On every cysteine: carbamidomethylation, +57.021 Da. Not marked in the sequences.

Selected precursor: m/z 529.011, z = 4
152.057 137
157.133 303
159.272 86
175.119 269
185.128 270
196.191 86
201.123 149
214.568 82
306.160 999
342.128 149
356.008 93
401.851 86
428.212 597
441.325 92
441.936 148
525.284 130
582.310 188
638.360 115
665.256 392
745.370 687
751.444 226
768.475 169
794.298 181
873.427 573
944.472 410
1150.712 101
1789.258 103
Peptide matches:
1. RDVPGILKPDEVEDEDMR, 90%
PTMs: none
Calculated monoisotopic mass: 2112.0157 Da
Intensity explained: 36%
Bonds covered: 7 of 17
Protein match: Importin N-terminal domain-containing protein (xpo-1, Q23089)
Species: Caenorhabditis elegans
Observed mass: 2112.015 Da
Residues whose order the peaks leave open: R1-G5, K8-V12, D14-D16
Explained peaks: 175.12 is y1+, 306.16 is y2+, 665.26 is y5+, 794.30 is y6+, 525.28 is b5+, 638.36 is b6+, 751.44 is b7+, 342.13 is internal-PDE

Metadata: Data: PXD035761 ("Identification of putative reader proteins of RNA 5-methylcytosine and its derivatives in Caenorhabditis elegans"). Sample species: Caenorhabditis elegans. Experimental condition: material: whole worm lysate, RNA bait pulldown; time: gravid adult; medium: NGM plates with E. coli HB101. Protein digestion was performed with trypsin. The data come from Q Exactive. Peaks come from MaxQuant's processed lists, in which most multiply charged fragments are given as 1+.